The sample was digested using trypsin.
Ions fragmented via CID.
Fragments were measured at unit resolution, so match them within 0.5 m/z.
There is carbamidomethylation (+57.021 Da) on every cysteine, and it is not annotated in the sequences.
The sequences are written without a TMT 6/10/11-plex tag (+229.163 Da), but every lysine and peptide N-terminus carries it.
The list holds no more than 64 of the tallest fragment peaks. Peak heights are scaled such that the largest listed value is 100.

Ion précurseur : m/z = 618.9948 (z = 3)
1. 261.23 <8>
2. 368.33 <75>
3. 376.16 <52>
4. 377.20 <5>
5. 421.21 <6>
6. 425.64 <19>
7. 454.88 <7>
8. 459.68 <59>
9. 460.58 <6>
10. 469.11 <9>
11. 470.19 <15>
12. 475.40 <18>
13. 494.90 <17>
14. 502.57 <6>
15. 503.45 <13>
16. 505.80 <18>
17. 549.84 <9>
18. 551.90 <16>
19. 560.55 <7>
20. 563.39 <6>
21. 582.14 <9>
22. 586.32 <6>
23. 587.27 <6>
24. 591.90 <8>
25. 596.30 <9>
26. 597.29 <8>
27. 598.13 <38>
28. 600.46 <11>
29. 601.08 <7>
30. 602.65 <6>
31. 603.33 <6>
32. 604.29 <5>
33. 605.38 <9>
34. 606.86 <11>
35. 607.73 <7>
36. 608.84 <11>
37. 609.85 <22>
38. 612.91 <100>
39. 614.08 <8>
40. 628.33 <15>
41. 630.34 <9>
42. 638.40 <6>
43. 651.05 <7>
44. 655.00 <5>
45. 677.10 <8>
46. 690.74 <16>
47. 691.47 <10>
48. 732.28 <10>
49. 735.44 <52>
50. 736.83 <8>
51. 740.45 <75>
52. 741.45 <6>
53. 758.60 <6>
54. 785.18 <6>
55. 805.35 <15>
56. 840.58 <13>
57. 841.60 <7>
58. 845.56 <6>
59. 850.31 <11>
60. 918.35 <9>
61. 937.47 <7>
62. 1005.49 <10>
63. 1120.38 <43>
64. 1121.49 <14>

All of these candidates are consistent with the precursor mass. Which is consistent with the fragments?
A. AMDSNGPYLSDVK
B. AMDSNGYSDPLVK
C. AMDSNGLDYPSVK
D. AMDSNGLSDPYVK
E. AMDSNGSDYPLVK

It is D, AMDSNGLSDPYVK. How many b and y ions does each candidate match? 5 for A, 4 for B, 7 for C, 14 for D and 4 for E.

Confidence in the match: 99%
Peak labels: {"y1": 376.16, "y2": 475.40, "y3": 638.40, "y4": 735.44, "y4++": 368.33, "y5": 850.31, "y5++": 425.64, "y6": 937.47, "y6++": 469.11, "y10++": 655.00, "b6": 805.35, "b7": 918.35, "b7++": 459.68, "b8": 1005.49, "b8++": 503.45, "b9": 1120.38, "b11++": 690.74, "b12++": 740.45, "b9-H2O++": 551.90, "b10-H2O++": 600.46, "p-H2O+++": 612.91, "y1 iso1": 377.20, "b9 iso1": 1121.49}